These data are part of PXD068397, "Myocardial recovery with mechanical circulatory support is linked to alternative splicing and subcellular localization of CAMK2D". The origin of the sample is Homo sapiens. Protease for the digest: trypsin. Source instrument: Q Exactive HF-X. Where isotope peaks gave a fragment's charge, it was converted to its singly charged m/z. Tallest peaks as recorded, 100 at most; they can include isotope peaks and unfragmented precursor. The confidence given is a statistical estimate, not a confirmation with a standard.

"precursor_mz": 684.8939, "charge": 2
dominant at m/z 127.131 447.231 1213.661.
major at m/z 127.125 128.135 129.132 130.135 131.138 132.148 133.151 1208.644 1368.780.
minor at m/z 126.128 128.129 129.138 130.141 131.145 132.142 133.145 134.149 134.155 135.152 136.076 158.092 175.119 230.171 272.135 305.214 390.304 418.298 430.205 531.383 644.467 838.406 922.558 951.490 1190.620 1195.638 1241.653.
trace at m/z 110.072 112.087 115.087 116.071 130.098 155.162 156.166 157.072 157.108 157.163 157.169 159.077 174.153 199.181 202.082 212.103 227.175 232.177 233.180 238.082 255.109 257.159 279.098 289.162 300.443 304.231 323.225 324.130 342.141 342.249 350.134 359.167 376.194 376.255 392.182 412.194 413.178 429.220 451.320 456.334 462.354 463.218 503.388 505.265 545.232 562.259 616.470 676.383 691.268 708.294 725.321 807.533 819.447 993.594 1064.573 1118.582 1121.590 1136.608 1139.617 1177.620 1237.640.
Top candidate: (+304.21)-LLIYDASNR (99%)
PTMs: a TMTpro tag on the N-terminus; Molecular formula: C55[13C]7H102N14[15N]2O18; Intensity explained: 76%; Backbone bonds with an ion: 8 of 8; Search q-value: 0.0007
Annotation: 112.087 immonium R-NH3, 126.128 reporter ion, 127.125 reporter ion, 127.131 reporter ion, 128.129 reporter ion, 128.135 reporter ion, 129.132 reporter ion, 129.138 reporter ion, 130.135 reporter ion, 130.141 reporter ion, 131.138 reporter ion, 131.145 reporter ion, 132.142 reporter ion, 132.148 reporter ion, 133.145 reporter ion, 133.151 reporter ion, 134.149 reporter ion, 134.155 reporter ion, 135.152 reporter ion, 136.076 immonium Y, 157.108 y1-H2O, 158.092 y1-NH3, 159.077 int AS, 175.119 y1, 199.181 int LI-CO, 202.082 int SN, 227.175 int LI, 272.135 y2-NH3, 279.098 int YD, 289.162 y2, 305.214 intact tag, 350.134 int YDA, 359.167 y3-NH3, 376.194 y3, 390.304 a1, 392.182 int IYD, 418.298 b1, 429.220 y4-H2O, 430.205 y4-NH3, 447.231 y4, 463.218 int IYDA, 503.388 a2, 505.265 int LIYD, 531.383 b2, 545.232 y5-NH3, 562.259 y5, 616.470 a3, 644.467 b3, 676.383 parent-NH3++, 708.294 y6-NH3, 725.321 y6, 807.533 b4, 838.406 y7, 922.558 b5, 951.490 y8, 993.594 b6, 1368.780 parent